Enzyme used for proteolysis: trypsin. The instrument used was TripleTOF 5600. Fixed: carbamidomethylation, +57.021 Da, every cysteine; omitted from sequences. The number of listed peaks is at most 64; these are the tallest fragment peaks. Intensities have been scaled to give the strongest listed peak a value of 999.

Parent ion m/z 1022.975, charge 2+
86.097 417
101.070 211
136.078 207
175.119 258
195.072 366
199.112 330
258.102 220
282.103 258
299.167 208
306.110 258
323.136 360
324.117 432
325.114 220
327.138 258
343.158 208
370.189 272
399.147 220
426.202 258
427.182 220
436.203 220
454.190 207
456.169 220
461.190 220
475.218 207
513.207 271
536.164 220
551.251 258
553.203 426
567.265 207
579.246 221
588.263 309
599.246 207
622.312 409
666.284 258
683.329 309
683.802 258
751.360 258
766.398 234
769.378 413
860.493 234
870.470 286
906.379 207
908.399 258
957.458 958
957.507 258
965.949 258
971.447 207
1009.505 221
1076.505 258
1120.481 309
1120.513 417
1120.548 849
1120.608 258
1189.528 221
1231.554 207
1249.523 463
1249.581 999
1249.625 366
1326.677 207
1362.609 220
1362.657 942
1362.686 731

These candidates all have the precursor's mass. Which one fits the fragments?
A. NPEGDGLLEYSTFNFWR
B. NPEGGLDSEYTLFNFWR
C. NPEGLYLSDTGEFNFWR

Selected: A, NPEGDGLLEYSTFNFWR. Compare the matched b and y ions: 8 for A, 5 for B and 4 for C.

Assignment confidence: firm, 99%
Peak annotations:
y9: 1249.581
y7: 957.458
y10: 1362.657
b3-NH3: 324.117
immonium L/I: 86.097
y8: 1120.513
y5: 769.378
y4: 622.312
b3-H2O: 323.136
y16^2: 965.949
y1: 175.119
b7-NH3: 666.284
b9-NH3: 908.399
immonium Y: 136.078
y9-H2O: 1231.554